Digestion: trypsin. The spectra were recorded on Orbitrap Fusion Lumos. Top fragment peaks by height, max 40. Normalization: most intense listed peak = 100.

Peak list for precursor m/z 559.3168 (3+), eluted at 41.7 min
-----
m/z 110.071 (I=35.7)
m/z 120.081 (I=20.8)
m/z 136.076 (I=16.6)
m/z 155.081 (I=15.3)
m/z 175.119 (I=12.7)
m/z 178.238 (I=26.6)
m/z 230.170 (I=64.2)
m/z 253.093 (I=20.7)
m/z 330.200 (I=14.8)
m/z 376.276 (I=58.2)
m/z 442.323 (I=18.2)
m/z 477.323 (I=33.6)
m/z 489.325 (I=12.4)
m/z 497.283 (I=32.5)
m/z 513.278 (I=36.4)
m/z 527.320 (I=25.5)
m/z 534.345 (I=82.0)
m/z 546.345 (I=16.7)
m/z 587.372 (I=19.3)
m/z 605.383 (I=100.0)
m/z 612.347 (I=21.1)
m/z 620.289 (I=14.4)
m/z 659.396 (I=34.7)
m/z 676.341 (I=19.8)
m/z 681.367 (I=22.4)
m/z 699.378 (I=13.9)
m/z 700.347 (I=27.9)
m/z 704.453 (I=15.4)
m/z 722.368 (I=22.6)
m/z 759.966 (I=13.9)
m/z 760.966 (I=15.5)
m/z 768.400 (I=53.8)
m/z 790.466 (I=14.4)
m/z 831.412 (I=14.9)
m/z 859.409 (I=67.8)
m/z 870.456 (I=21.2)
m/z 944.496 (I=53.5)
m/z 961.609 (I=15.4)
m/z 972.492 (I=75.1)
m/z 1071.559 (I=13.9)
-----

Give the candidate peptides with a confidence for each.
RLGGEVSC(+57.02)LVAGTK(+229.16) (prob. 99%)

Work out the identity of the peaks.
230.170  whole tag
376.276  y1
477.323  y2
513.278  b5
534.345  y3
587.372  y4-H2O
605.383  y4
612.347  b6
681.367  b7-H2O
699.378  b7
704.453  y5
831.412  a8
859.409  b8
944.496  a9
972.492  b9
1071.559  b10